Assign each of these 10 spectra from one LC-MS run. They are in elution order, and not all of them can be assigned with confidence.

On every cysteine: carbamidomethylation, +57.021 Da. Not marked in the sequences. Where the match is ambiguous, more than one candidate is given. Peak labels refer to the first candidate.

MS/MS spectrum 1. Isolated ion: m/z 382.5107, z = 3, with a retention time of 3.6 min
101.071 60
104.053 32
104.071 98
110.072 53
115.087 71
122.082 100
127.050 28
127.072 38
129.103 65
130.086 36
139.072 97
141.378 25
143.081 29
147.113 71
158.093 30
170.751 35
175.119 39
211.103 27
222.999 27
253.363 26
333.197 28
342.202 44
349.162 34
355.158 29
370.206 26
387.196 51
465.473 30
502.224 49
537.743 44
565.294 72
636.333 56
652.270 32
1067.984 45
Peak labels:
y1 +R 175.119
y5 565.294
y6 +A 636.333
y7²⁺ +H 387.196
y9²⁺ +DD 502.224
y10²⁺ +A 537.743
b2 +AA 143.081
y1-NH3 158.093
a2 115.087
H immonium 110.072
Call: AADDHASTTTR
Match probability: 98%
Could also be: none close
PTMs: none; Calculated monoisotopic mass: 1144.5109 Da; Mass error: -0.5 ppm; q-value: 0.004; Species: Marchantia polymorpha; Residues the ladder does not order: S7-T10

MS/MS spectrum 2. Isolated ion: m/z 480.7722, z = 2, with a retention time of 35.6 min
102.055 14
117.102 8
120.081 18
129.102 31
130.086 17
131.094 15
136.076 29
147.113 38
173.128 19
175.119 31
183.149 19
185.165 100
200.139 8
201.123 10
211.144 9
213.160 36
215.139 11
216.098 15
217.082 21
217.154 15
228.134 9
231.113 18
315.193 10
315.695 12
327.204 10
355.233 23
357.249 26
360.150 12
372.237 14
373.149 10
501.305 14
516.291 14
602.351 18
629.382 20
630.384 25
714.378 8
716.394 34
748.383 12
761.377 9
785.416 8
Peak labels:
y1 +K 147.113
b2 +VT 201.123
y1-H2O 129.102
y1-NH3 130.086
a2 173.128
Call: VTIGSQDLK
Match probability: 45%
Could also be: none close

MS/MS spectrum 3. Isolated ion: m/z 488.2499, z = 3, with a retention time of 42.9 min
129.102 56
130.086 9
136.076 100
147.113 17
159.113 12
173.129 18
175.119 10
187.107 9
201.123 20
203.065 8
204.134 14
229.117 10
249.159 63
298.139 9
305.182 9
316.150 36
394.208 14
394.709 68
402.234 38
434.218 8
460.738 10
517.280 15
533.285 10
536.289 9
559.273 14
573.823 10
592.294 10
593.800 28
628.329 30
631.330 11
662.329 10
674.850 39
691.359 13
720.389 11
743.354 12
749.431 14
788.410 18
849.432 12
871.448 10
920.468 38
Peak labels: nothing assigned
Call: unassigned
Seems to contain ions of: ISDLIAEKDATSAK (3+, m/z 487.93): y1 147.113, b2 201.123, y3 305.182, b3 316.150, y6 592.294, y7 720.389, y8 849.432, y9 920.468

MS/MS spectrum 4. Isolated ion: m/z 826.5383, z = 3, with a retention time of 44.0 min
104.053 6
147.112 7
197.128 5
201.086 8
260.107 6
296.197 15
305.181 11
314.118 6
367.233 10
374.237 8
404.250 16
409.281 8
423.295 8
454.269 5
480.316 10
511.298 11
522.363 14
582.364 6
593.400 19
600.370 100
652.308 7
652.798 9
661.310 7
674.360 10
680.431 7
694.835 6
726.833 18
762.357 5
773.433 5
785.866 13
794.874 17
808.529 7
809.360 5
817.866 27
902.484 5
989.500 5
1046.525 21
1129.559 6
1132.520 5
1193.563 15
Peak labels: nothing assigned
Call: none found

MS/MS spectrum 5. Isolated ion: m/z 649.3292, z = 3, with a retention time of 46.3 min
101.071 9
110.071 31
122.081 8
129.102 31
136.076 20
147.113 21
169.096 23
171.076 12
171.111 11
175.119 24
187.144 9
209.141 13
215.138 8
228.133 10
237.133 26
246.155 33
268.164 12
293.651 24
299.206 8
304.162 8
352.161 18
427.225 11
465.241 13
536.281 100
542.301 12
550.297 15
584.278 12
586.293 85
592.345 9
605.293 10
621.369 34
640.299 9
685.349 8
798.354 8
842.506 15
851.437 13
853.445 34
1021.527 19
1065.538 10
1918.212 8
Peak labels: nothing assigned
Call: unassigned

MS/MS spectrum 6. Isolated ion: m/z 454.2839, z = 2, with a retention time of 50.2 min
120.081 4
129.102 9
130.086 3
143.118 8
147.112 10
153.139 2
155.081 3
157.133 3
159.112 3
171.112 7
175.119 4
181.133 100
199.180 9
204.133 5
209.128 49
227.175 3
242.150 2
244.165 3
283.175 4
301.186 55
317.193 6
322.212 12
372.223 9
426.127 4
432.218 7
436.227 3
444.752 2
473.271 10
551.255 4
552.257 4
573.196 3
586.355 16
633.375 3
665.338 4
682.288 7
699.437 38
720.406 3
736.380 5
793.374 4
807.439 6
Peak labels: nothing assigned
Call: unidentified

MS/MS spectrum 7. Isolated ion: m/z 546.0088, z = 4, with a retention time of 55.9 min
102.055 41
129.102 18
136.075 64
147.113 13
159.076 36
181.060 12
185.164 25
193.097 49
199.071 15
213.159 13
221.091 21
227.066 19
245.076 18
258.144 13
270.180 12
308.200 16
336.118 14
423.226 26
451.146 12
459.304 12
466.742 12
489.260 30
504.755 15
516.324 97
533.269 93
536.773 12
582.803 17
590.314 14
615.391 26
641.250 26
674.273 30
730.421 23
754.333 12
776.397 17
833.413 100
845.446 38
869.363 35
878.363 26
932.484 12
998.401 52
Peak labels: nothing assigned
Call: no confident match

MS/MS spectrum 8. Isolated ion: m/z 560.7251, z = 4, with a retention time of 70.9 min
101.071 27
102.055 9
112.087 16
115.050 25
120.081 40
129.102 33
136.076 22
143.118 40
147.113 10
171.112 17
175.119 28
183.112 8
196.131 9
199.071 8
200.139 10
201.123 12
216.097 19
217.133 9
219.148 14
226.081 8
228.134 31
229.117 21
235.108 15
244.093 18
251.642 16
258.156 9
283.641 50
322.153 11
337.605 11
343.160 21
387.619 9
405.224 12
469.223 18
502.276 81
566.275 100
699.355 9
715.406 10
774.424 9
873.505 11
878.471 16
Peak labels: nothing assigned
Call: unidentified

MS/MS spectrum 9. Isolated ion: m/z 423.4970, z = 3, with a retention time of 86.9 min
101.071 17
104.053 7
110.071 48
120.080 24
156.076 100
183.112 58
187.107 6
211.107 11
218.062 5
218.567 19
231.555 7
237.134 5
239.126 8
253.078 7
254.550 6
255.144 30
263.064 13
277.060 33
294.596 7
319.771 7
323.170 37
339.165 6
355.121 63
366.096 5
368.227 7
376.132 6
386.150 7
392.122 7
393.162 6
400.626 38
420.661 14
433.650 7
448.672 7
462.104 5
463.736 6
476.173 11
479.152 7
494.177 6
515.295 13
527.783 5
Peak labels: nothing assigned
Call: no confident match

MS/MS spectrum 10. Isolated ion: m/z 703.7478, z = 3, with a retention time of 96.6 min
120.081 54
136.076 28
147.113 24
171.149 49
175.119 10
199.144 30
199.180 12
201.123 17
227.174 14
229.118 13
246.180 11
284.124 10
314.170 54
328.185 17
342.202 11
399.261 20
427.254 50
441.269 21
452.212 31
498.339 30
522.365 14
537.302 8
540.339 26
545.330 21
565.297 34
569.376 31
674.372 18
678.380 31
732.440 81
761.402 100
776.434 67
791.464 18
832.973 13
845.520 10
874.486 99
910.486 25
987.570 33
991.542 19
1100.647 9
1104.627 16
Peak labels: nothing assigned
Call: none found

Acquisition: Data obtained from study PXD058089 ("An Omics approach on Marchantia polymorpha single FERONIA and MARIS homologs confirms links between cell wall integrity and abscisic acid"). Species: Marchantia polymorpha. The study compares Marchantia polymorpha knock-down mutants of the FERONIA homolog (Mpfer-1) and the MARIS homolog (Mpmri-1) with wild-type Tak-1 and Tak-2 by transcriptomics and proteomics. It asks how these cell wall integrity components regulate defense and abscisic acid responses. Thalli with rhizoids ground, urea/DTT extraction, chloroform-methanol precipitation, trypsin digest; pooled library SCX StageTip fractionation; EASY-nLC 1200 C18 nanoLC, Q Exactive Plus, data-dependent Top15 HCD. Sample details: run type: fraction series; material: thallus with rhizoids; pooled conditions: Tak-1, Tak-2, Mpfer-1, Mpmri-1; extract: strong cation exchange fractionation; fraction: SCX fraction 6. Protein cleavage by trypsin. The mass spectrometer used was Q Exactive Plus, with HCD as the fragmentation method.